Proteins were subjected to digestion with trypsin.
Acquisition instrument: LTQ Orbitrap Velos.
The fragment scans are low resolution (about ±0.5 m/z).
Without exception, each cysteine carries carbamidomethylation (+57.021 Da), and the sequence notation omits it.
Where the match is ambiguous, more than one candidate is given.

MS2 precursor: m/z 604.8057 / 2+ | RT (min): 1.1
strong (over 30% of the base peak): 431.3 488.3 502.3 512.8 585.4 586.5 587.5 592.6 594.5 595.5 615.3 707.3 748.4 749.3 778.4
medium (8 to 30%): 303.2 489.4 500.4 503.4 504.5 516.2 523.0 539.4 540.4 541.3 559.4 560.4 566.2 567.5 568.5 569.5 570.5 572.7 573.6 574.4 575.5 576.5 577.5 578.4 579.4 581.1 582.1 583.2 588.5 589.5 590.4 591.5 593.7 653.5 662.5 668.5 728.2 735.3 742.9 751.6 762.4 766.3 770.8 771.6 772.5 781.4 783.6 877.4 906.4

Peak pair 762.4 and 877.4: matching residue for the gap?
Here the gap is 115.0, a match for aspartate (D) with its residue mass of 115.0.

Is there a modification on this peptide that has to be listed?
Yes, it is modified: oxidation on M3.

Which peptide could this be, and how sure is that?
1) ALM(+15.99)DFLAQQR | confident

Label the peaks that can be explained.
303.2 y2+, 431.3 y3+, 502.3 y4+, 615.3 y5+, 762.4 y6+, 877.4 y7+, 512.8 y8++, 707.3 b6+, 778.4 b7+, 906.4 b8+, 503.4 y4+ isotope

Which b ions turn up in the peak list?
b6, b7 and b8.

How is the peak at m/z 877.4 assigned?
m/z 877.4 is labelled y7+, which refers to the last 7 residues (DFLAQQR), charge 1+.

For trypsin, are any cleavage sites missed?
None.

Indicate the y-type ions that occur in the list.
y2, y3, y4, y5, y6, y7 and y8.